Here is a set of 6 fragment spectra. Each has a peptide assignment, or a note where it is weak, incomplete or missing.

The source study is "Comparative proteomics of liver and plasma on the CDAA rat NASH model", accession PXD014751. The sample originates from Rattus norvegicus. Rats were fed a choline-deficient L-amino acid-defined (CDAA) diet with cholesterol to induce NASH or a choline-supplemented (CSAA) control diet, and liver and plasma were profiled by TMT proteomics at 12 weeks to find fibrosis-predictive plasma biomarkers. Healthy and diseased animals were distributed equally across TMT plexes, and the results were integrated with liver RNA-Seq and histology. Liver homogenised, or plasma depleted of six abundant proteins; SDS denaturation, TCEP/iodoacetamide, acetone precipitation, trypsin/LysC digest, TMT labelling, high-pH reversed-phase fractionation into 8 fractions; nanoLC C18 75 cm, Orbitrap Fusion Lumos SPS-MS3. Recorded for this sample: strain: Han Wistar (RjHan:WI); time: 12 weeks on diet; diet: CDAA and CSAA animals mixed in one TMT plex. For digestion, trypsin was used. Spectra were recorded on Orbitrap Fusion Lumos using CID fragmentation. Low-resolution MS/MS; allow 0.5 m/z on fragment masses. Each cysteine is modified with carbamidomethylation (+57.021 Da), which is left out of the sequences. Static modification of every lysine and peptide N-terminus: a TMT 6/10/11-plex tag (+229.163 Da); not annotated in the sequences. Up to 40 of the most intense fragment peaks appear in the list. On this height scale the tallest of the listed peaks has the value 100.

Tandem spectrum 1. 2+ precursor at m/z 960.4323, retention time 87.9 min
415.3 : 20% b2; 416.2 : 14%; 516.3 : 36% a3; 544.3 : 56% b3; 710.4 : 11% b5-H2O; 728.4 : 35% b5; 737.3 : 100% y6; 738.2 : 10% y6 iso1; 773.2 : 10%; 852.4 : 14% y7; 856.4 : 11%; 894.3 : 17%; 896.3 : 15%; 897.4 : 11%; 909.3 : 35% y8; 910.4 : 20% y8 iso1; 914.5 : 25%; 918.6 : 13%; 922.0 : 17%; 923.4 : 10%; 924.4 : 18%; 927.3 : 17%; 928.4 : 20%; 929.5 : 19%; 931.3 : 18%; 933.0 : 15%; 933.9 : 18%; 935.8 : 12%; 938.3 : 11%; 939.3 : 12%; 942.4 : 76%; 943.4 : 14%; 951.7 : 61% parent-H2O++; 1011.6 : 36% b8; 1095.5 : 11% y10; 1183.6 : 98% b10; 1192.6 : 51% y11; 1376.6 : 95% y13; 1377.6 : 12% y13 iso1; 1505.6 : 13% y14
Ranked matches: {"ANEPSPGEGDSN(deam)CVTR": 0.70}

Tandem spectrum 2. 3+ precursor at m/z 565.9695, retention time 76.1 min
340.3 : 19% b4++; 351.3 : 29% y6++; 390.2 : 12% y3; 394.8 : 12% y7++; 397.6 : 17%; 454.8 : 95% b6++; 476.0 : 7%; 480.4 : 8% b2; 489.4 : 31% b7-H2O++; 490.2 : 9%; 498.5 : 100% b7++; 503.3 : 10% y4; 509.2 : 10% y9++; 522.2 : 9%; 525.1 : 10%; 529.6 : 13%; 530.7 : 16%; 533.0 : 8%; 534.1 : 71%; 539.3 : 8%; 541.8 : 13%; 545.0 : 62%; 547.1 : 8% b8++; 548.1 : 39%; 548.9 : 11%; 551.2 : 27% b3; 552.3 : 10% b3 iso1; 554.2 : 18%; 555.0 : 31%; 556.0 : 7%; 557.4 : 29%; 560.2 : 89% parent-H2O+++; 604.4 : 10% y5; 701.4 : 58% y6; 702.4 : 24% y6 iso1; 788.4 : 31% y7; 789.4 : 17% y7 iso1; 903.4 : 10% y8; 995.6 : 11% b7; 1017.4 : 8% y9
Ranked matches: {"HIAQNDSPTLQSR": 0.99}
Order taken from the database: H1-I2, Q11-R13

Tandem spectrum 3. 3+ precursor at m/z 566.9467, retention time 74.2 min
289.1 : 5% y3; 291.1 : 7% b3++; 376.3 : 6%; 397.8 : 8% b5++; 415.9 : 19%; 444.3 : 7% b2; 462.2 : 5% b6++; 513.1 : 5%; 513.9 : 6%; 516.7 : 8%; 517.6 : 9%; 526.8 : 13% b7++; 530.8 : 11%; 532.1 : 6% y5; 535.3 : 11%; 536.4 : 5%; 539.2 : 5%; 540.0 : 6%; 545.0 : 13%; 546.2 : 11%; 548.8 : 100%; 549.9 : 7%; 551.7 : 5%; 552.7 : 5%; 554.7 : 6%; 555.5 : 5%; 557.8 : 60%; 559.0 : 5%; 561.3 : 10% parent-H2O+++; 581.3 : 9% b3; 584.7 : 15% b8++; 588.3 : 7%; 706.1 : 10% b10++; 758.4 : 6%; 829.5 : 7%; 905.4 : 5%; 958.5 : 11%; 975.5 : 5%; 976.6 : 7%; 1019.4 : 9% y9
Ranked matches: {"TLHVNEEDQDGGR": 0.99}
Order taken from the database: T1-L2, Q9-D10, G11-R13

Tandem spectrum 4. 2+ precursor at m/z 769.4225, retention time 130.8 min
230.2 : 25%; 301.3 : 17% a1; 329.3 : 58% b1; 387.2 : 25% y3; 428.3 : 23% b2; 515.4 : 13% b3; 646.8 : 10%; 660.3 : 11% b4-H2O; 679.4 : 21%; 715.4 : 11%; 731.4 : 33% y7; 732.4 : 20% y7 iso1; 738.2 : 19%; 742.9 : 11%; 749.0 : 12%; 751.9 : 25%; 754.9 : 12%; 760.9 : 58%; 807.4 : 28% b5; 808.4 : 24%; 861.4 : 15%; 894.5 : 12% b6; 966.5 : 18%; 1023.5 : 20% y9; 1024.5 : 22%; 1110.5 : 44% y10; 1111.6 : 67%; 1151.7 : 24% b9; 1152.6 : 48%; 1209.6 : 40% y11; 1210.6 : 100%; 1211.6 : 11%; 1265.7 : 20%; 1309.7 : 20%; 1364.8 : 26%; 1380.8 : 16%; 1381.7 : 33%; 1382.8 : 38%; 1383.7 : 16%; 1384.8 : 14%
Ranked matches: {"VVSYESAGEIVR": 0.99}
Order taken from the database: Y4-E5, A7-E9, I10-R12

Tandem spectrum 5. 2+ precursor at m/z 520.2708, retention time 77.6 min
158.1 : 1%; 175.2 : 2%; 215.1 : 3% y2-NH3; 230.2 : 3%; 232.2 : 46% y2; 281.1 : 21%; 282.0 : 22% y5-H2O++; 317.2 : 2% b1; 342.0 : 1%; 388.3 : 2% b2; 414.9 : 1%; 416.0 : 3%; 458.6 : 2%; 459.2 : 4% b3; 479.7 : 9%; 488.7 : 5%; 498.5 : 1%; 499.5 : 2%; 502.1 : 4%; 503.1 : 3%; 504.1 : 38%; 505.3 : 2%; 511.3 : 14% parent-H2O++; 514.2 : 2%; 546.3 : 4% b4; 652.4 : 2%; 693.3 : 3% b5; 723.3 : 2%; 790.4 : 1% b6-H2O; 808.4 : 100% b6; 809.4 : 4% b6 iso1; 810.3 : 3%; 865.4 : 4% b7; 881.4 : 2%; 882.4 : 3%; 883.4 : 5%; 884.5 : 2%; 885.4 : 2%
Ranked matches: {"SAASFDGR": 0.99}
Order taken from the database: none

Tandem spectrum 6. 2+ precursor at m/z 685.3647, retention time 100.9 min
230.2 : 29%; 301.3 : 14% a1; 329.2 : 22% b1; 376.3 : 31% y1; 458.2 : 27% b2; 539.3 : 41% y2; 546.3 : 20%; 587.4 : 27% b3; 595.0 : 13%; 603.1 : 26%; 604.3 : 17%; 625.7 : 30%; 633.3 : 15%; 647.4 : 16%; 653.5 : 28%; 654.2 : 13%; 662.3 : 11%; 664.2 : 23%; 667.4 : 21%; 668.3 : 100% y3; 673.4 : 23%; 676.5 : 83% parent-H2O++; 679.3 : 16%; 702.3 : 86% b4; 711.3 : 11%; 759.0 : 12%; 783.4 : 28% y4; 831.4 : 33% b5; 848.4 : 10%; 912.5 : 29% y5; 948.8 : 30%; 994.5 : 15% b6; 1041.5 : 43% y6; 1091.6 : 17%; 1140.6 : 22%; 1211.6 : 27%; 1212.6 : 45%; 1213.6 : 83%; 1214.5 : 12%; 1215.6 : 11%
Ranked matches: {"VEEDEYK": 0.99}
Order taken from the database: none